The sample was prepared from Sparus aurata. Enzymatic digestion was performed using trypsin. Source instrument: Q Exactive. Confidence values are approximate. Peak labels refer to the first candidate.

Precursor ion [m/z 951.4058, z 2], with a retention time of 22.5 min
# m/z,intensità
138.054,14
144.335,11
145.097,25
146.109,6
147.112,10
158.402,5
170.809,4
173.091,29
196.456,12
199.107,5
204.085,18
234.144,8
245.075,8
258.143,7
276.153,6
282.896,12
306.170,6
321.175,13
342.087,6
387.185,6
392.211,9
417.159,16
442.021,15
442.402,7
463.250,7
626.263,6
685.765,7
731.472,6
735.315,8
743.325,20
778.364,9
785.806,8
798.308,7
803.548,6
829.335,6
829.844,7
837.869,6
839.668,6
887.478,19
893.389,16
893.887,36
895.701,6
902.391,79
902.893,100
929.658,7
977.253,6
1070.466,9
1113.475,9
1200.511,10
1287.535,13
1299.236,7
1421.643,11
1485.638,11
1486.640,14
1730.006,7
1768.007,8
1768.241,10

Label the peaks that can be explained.
145.097  a2
147.112  y1
173.091  b2
234.144  y2
321.175  y3
392.211  y4
417.159  b4
463.250  y5
743.325  y15^2+
778.364  y8
1113.475  y11
1200.511  y12
1287.535  y13
1421.643  y15-CH4SO
1485.638  y15
1486.640  y15 M+1

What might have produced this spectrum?
TAEDPTSSSTM[Oxidation]SNNAASSK
Probability: 99%

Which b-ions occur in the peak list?
b2 and b4.